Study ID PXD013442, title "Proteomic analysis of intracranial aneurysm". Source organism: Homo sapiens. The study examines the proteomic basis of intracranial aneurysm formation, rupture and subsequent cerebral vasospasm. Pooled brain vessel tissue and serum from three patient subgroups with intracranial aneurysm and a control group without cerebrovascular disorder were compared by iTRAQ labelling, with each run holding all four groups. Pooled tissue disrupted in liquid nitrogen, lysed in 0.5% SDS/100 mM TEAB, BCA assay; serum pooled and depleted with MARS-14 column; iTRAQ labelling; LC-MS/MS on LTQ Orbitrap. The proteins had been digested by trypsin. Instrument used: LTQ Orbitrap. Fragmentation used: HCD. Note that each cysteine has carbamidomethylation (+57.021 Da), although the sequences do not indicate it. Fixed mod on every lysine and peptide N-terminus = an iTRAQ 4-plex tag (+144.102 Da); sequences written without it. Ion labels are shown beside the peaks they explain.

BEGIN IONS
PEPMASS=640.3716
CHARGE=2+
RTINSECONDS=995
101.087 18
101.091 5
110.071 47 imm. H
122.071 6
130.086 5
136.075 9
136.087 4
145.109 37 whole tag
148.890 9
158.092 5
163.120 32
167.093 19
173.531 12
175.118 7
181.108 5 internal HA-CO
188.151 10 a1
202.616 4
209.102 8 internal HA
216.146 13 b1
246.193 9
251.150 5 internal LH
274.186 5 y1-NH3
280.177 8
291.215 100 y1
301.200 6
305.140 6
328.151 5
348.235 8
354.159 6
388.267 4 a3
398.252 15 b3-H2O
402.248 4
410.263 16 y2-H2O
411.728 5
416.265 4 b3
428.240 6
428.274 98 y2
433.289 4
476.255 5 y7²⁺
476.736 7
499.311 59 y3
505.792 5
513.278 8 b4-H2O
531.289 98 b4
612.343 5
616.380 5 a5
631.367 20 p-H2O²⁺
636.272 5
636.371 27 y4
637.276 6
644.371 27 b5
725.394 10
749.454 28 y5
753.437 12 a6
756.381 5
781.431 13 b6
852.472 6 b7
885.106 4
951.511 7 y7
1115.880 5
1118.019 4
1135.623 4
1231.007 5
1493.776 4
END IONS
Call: ALSDLHAHK
P(correct): 0.99
Modifications: only the fixed ones | Molecular formula: C51[13C]6H94N16[15N]2O15 | Error: -0.1 ppm | Intensity explained: 71% | Organism: Homo sapiens